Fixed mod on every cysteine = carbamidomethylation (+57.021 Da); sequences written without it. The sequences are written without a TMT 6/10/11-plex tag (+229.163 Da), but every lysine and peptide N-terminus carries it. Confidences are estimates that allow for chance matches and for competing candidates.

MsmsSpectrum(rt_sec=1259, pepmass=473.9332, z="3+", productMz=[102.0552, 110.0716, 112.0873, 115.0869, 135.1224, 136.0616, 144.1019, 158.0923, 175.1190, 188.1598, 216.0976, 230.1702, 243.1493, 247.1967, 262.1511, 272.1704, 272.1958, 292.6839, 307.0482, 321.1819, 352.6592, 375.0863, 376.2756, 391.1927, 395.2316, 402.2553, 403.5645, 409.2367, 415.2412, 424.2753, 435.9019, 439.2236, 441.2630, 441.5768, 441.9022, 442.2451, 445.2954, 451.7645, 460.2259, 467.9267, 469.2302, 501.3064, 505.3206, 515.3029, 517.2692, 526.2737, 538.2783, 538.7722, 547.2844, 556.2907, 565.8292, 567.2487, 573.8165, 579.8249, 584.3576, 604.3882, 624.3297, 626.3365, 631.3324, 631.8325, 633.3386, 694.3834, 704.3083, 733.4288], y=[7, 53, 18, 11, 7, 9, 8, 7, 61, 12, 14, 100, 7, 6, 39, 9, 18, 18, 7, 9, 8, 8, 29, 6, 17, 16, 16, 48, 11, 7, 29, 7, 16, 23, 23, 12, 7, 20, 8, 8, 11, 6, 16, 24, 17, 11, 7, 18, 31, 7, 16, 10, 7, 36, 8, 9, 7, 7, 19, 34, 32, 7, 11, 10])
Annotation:
102.0552 → Imm-E
112.0873 → Imm-R-17
158.0923 → y1-17
175.1190 → y1
230.1702 → whole tag
262.1511 → y2
391.1927 → y3
402.2553 → b3^2
467.9267 → p-18^3
515.3029 → b5^2
579.8249 → b6^2
Call: EKSPEESR
P(correct): 98%
Modified residues: only the fixed ones
Elemental formula: C54[13C]8H104N14[15N]2O21
Monoisotopic mass: 1418.7771 Da
Precursor error: +0.5 ppm
Share of listed intensity explained: 29%
Cleavages seen: 4 of 7
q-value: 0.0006
Taxon: Mus musculus

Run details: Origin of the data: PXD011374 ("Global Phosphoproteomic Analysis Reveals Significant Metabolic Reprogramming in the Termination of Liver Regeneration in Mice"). The origin of the sample is Mus musculus. The study maps protein phosphorylation in mouse liver at day 5 after partial hepatectomy, the termination phase of liver regeneration. It compares this with control liver. Samples were TMT-labelled and pooled, fractionated by high-pH reverse-phase chromatography, and phosphopeptides were enriched before LC-MS/MS. Sample details: material: liver; extract: phosphopeptides (IMAC enrichment). Protease for the digest: trypsin. Fragmentation: HCD; instrument: Q Exactive Plus.